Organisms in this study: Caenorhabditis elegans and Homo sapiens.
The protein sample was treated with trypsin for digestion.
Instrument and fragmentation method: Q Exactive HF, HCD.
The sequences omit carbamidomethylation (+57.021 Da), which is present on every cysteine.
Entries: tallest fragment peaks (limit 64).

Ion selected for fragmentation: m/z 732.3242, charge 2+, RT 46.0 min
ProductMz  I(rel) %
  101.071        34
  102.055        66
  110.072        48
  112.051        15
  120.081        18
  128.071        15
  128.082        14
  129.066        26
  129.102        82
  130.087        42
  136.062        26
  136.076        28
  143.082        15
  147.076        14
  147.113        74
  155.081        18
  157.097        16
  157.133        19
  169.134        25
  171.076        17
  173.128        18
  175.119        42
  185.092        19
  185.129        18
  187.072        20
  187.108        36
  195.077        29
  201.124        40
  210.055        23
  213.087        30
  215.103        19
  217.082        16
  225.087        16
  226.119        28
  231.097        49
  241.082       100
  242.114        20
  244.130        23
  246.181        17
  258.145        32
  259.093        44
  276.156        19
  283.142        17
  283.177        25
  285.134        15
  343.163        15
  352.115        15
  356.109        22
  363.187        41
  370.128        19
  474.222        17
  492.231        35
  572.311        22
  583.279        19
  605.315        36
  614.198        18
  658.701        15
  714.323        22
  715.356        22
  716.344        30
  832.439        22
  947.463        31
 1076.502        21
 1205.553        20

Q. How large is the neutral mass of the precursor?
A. It comes to 1462.634 Da, via (m/z − 1.00728) × 2.

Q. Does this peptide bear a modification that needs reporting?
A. No.

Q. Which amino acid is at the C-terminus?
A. Lysine, written K.

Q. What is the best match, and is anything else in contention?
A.
- EEEEDVQLESEK, 99%

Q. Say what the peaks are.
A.
241.082 b2-H2O
129.102 y1-H2O
147.113 y1
102.055 a1
231.097 a2
259.093 b2
130.087 y1-NH3
363.187 y3
187.108 int(DV-CO)
605.315 y5
492.231 y4
101.071 immonium Q
258.145 y2-H2O
947.463 y8
716.344 y6-NH3
715.356 y6-H2O
832.439 y7
1076.502 y9
1205.553 y10
276.156 y2
215.103 int(DV)
370.128 b3-H2O
614.198 b5-H2O
474.222 y4-H2O
217.082 int(ES)
343.163 int(DVQ)